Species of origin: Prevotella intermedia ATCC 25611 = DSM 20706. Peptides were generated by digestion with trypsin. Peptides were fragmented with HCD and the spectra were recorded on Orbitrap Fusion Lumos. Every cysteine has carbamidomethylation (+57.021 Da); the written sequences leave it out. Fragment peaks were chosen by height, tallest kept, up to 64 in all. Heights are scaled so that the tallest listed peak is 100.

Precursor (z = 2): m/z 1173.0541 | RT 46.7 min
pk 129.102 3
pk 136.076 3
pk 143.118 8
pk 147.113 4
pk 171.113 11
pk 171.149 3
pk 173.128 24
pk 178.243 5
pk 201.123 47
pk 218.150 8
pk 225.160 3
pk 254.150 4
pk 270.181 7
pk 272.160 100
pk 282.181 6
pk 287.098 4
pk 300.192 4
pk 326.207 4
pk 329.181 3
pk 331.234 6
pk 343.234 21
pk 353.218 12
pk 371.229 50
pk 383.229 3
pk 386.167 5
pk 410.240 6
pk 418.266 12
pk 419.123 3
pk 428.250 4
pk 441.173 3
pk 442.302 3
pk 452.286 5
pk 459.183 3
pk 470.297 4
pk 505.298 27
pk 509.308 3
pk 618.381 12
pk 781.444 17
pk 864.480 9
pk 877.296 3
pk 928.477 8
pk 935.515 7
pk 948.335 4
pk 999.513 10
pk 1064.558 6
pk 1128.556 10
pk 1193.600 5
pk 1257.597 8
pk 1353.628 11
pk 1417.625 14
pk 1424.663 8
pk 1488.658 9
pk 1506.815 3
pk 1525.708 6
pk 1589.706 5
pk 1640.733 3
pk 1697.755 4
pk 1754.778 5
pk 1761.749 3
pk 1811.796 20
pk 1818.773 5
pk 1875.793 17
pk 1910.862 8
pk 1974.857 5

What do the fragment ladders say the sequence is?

Neutral mass 2344.094 Da (precursor m/z 1173.0541, 2+).

y fragments, read from the C-terminus, starting with one water and one proton (19.018):
y1 147.113: +128.095 = K
y2 218.150: +71.037 = A
y3 331.234: +113.084 = L/I
y4 418.266: +87.032 = S
y5 505.298: +87.032 = S
y6 618.381: +113.083 = L/I
y7 781.444: +163.063 = Y
y9 999.513: +218.069 = a gap, perhaps A + M(+15.99), or M + S
y10 1128.556: +129.043 = E
y11 1257.597: +129.041 = E
y13 1488.658: +231.061 = a gap, perhaps A + C(+57.02)
y14 1589.706: +101.048 = T
y16 1761.749: +172.043 = a gap, perhaps D + G
y17 1818.773: +57.024 = G
y18 1875.793: +57.020 = G
y19 1974.857: +99.064 = V
Going from the last y ion to the whole peptide (MH+): 370.24 = a gap, not read here

Here is the b series, read from the N-terminus and starting from a proton (1.007):
b2 201.123: +200.116 = a gap, perhaps L/I + S, or T + V
b3 272.160: +71.037 = A
b4 371.229: +99.069 = V
b5 470.297: +99.068 = V
b ion 928.477: +458.180 = a gap, not read here
b ion 1417.625: +489.148 = a gap, not read here

Across the two ladders, b 928.477 to the complement of y 1488.658: 71.03 = A
Across the two ladders, b 928.477 to the complement of y 1257.597: 160.03 = C(+57.02)
Across the two ladders, b 1417.625 to the complement of y 999.513: 71.03 = A
Across the two ladders, b 1417.625 to the complement of y 781.444: 147.04 = M(+15.99)

The steps fix [200.116]AVVGG[172.043]TACEEAM[+15.9949]YLSSLAK, where a mass stands for residues that they leave open. Read L as L or I.

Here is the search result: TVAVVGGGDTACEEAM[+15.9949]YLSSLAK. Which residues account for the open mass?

The gap of 200.116 is TV, calculated 200.116.
The gap of 172.043 is GD, calculated 172.048.
The whole peptide comes to 2344.093 Da, against 2344.094 measured.

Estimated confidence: near certain
Labelled peaks: y1-H2O (129.102), imm(Y) (136.076), int(VA-CO) (143.118), y1 (147.113), int(VA) (171.113), a2 (173.128), b2 (201.123), y2 (218.150), b3-H2O (254.150), int(VAV) (270.181), b3 (272.160), int(GGGD) (287.098), y3 (331.234), a4 (343.234), b4-H2O (353.218), b4 (371.229), y4 (418.266), int(CEE) (419.123), a5 (442.302), b5-H2O (452.286), b5 (470.297), y5 (505.298), b6-H2O (509.308), y6 (618.381), y7 (781.444), y8-CH4SO (864.480), b11 (928.477), y9-CH4SO (935.515), y9 (999.513), y10-CH4SO (1064.558), y10 (1128.556), y11-CH4SO (1193.600), y11 (1257.597), y12-CH4SO (1353.628), b15 (1417.625), y13-CH4SO (1424.663), y13 (1488.658), y14-CH4SO (1525.708), y14 (1589.706), y17-CH4SO (1754.778), y16 (1761.749), y17 (1818.773), y18 (1875.793), y19 (1974.857)